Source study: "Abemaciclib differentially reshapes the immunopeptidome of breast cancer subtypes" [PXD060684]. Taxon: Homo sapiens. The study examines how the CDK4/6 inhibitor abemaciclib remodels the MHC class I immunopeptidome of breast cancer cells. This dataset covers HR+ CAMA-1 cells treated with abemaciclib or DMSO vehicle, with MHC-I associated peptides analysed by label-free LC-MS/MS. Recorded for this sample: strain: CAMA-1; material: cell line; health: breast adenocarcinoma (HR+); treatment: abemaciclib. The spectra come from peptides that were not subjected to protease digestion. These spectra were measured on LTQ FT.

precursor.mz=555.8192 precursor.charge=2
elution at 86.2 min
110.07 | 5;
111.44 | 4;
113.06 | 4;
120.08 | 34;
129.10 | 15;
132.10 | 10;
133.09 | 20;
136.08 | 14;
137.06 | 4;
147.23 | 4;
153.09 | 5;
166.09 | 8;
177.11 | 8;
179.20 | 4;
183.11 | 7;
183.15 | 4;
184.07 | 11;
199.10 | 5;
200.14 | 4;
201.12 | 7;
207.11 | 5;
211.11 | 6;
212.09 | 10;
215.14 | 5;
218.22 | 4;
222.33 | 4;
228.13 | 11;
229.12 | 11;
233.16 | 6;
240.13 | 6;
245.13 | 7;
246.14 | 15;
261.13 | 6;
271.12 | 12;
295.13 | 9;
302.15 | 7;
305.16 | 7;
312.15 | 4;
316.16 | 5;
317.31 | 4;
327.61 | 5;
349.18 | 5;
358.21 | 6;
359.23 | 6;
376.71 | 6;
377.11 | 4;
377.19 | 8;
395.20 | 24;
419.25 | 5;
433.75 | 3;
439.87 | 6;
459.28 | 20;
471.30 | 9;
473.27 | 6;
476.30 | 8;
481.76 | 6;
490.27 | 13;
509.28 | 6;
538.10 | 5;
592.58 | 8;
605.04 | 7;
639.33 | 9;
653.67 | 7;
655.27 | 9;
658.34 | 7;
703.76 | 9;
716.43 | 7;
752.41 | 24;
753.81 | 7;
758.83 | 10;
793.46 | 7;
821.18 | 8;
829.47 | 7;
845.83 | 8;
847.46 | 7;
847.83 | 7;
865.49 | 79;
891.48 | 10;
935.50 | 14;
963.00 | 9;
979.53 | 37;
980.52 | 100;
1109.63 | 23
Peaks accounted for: y1 +L = 132.10, y2 +N = 246.14, y3 +L = 359.23, y6 +PFI = 716.43, b3 +KEH = 395.20, b5 +PF = 639.33, b6 +I = 752.41, b6^2 = 376.71, b7 +L = 865.49, b8 +N = 979.53, b8^2 = 490.27, y2-18 = 228.13, y2-17 = 229.12, b2-18 = 240.13, b3-18 = 377.19, b8-17^2 = 481.76, PFI internal = 358.21, PFIL internal = 471.30, imm. H = 110.07, imm. F = 120.08
Peptide call: KEHPFILNL
Confidence in the match: firm, 99%
Mods: none; Elemental formula: C53H83N13O13; Error: +0.5 ppm; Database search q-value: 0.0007; Source protein: Probable ATP-dependent RNA helicase DDX59 (DDX59, Q5T1V6); Precursor neutral mass: 1109.624 Da